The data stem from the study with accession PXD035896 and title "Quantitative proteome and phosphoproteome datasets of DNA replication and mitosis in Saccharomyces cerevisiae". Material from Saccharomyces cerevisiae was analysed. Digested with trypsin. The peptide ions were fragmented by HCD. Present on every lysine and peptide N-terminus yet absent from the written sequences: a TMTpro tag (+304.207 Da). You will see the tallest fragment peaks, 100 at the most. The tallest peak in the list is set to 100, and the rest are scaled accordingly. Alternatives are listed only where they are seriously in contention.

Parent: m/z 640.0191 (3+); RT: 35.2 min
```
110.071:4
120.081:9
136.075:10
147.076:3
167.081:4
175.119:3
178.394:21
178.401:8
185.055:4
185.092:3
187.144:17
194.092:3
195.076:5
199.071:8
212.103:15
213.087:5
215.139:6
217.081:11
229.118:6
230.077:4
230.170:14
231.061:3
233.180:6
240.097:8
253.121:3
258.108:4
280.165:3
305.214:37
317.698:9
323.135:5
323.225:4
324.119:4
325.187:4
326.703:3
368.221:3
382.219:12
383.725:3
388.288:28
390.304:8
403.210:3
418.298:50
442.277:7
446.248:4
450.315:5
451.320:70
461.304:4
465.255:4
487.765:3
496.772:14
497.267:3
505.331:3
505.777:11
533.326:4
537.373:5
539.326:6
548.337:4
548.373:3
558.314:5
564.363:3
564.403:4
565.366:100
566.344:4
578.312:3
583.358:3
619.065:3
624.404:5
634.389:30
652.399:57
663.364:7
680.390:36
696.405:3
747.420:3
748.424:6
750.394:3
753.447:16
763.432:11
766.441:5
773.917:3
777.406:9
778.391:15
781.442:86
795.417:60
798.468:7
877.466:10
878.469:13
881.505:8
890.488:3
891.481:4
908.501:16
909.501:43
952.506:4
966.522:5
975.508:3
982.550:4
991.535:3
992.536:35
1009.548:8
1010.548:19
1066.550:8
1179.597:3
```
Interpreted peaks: 451.320 y1, 680.390 y3, 795.417 y4, 908.501 y5, 1009.548 y6, 418.298 b1, 565.366 b2, 652.399 b3, 781.442 b4, 909.501 b5, 1010.548 b6, 548.337 y2-17, 663.364 y3-17, 777.406 y4-18, 778.391 y4-17, 890.488 y5-18, 991.535 y6-18, 634.389 b3-18, 763.432 b4-18, 891.481 b5-18, 992.536 b6-18, 390.304 a1, 537.373 a2, 624.404 a3, 753.447 a4, 881.505 a5, 982.550 a6, 187.144 internal TL-28, 199.071 internal SE-18, 215.139 internal TL, 217.081 internal SE, 229.118 internal LD, 230.077 internal DN, 231.061 internal DD, 240.097 internal EQ-18, 258.108 internal EQ, 120.081 Imm-F, 305.214 whole tag
Possible identities:
* LFSEQTLDDNK	0.99
Molecular formula: C72[13C]14H138N16[15N]4O28
Calculated monoisotopic mass: 1917.0341 Da
Mass error: +0.7 ppm
Bond coverage: 9 of 10
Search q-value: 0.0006
Protein: Leucine--tRNA ligase, cytoplasmic (CDC60, P26637)
Residues: 970-980
Taxon: Saccharomyces cerevisiae